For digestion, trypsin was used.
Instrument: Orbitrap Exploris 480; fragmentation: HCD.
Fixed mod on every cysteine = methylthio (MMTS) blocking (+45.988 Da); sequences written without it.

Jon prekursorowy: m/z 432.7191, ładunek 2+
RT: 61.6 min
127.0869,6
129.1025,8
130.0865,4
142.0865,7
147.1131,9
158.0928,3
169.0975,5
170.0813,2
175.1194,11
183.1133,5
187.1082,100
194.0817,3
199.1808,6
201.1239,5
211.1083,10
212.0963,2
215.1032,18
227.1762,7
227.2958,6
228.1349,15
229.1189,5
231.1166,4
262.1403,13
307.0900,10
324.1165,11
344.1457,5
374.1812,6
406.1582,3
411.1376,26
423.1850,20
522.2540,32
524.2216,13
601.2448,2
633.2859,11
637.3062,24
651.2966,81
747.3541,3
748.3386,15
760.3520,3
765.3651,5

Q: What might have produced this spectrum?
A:
- VQLLCDK 99%

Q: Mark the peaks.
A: y3 (411.1376), y5 (637.3062), b2 (228.1349), y6-NH3 (748.3386), y4 (524.2216), y2 (262.1403), b2-NH3 (211.1083), y1 (147.1131), y1-H2O (129.1025), y6-H2O^2 (374.1812), y6 (765.3651), y1-NH3 (130.0865), y6-H2O (747.3541)

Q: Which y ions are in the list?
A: y1, y2, y3, y4, y5 and y6.